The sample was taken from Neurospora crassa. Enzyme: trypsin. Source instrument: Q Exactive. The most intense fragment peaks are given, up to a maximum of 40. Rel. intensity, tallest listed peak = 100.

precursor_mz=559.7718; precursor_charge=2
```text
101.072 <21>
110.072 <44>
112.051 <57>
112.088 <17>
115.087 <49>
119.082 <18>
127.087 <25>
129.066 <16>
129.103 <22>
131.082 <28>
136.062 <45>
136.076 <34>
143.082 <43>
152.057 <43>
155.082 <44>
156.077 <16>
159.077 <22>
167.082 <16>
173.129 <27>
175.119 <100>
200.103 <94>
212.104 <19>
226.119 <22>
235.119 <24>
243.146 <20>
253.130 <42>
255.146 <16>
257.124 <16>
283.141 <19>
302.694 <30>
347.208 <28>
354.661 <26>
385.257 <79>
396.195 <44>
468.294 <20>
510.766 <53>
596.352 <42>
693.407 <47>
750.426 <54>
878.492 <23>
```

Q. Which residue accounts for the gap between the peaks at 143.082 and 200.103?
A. Observed 57.021, residue mass 57.021, matched to glycine (G).

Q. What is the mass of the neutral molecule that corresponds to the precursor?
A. First m/z − 1.00728, then × 2: 1117.529 Da.

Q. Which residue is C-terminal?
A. The residue is arginine (R).

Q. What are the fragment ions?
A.
101.072 → int AG-CO
112.088 → R-NH3 immonium
115.087 → a2
127.087 → int GP-CO
129.066 → int AG
143.082 → b2
155.082 → int GP
175.119 → y1
200.103 → b3
212.104 → int GPG
226.119 → int AGP
253.130 → b4-H2O
257.124 → int AGAG
283.141 → int GAGP
347.208 → y7-H3PO4++
385.257 → y3
396.195 → y7++
468.294 → y4-H3PO4
596.352 → y6-H3PO4
693.407 → y7-H3PO4
750.426 → y8-H3PO4
878.492 → y10-H3PO4

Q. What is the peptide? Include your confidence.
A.
  AAGAGPGAT(ph)PLR (confidence 0.99)

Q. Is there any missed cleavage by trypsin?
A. No missed sites.

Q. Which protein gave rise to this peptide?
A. Pre-mRNA-splicing factor cef-1 (cef-1, Q7SAF6), residues 428 to 439.

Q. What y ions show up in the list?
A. y1, y3 and y7.

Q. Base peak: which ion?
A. The peak at m/z 175.119 is y1: the last residue (R), charge 1+.